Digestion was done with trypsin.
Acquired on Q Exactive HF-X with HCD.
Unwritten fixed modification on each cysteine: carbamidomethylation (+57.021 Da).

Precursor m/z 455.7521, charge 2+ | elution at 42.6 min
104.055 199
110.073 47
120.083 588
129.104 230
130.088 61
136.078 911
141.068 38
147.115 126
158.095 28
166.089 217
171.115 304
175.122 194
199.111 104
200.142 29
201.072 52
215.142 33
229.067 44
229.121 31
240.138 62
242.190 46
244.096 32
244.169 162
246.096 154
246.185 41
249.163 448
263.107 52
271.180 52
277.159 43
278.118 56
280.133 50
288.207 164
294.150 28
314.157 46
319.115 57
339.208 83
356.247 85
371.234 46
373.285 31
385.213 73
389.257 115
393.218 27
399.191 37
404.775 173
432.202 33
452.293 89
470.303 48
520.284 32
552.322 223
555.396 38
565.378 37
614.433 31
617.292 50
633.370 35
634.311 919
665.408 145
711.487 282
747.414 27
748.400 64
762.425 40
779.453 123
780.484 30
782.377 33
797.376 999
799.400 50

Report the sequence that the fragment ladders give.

Precursor at m/z 455.7521 and 2+, hence neutral mass 909.490 Da.

y series from the C-terminal end, starting value H2O + H+ (19.018):
y1 175.122: +156.104 = R
y2 288.207: +113.085 = L/I
y3 389.257: +101.050 = T
y4 552.322: +163.065 = Y
y5 665.408: +113.086 = L/I
y6 779.453: +114.045 = N
MH+ - last y ion: 131.04 = M

For the matched peptide, MNIYTIR, the calculated mass is 909.474 Da. The ladders do not distinguish L from I.

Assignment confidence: 0.99
Fragment ions: 104.055: M immonium, 136.078: Y immonium, 158.095: y1-NH3, 175.122: y1, 229.067: b2-NH3, 246.096: b2, 271.180: y2-NH3, 288.207: y2, 389.257: y3, 552.322: y4, 665.408: y5, 762.425: y6-NH3, 779.453: y6